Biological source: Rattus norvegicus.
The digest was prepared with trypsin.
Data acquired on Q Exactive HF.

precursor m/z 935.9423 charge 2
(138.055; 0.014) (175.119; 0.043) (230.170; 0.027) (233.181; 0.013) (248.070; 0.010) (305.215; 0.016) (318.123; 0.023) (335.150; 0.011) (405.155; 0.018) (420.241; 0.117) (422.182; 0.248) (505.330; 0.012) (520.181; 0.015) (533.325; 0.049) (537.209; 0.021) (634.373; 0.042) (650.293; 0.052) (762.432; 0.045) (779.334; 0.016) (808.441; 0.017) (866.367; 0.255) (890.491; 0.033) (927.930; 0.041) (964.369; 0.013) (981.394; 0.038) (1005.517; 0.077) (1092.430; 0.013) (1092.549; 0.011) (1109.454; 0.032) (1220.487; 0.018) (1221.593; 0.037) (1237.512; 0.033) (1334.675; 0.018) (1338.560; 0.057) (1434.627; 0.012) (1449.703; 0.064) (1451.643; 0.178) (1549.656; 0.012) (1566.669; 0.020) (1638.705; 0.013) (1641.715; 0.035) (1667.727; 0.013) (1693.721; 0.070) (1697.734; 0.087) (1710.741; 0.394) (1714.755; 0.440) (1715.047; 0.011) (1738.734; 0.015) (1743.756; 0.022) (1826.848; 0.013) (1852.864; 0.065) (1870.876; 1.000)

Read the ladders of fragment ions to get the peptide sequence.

A precursor at m/z 935.9423 with charge 2+ means a neutral mass of 1869.870 Da.

y series, C-terminal residue first, counted from water plus a proton (19.018):
y1 175.119: +156.101 = R
y2 335.150: +160.031 = C(+57.02)
y3 422.182: +87.032 = S
y4 537.209: +115.027 = D
y5 650.293: +113.084 = L/I
y6 779.334: +129.041 = E
y7 866.367: +87.033 = S
y8 981.394: +115.027 = D
y9 1109.454: +128.060 = Q
y10 1237.512: +128.058 = Q
y11 1338.560: +101.048 = T
y12 1451.643: +113.083 = L/I
Gap from the last y ion to MH+: 419.23 = D with the terminal +304.21

From the N-terminus, the b series, with one proton (1.007) as its origin:
b1 420.241: +419.234 = D with the terminal +304.21
b2 533.325: +113.084 = L/I
b3 634.373: +101.048 = T
b4 762.432: +128.059 = Q
b5 890.491: +128.059 = Q
b6 1005.517: +115.026 = D
b7 1092.549: +87.032 = S
b8 1221.593: +129.044 = E
b9 1334.675: +113.082 = L/I
b10 1449.703: +115.028 = D
Mass difference, last b ion to MH+ minus H2O: 403.16 = an open gap

The spectrum is assigned to [+304.2071]-DLTQQDSELDSC[+57.0215]R, calculated mass 1869.870 Da. Caveat: nothing in these steps tells L from I.

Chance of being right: 99%
Ions assigned: y1 at 175.119, y2 at 335.150, y3 at 422.182, y4 at 537.209, y5 at 650.293, y6 at 779.334, y7 at 866.367, y8 at 981.394, y9 at 1109.454, y10 at 1237.512, y11 at 1338.560, y12 at 1451.643, b1 at 420.241, b2 at 533.325, b3 at 634.373, b4 at 762.432, b5 at 890.491, b6 at 1005.517, b7 at 1092.549, b8 at 1221.593, b9 at 1334.675, b10 at 1449.703, y2-NH3 at 318.123, y3-NH3 at 405.155, y4-NH3 at 520.181, y8-NH3 at 964.369, y9-NH3 at 1092.430, y10-NH3 at 1220.487, y12-NH3 at 1434.627, a2 at 505.330, prec at 1870.876, internal SC[+57.0215] at 248.070, whole tag at 305.215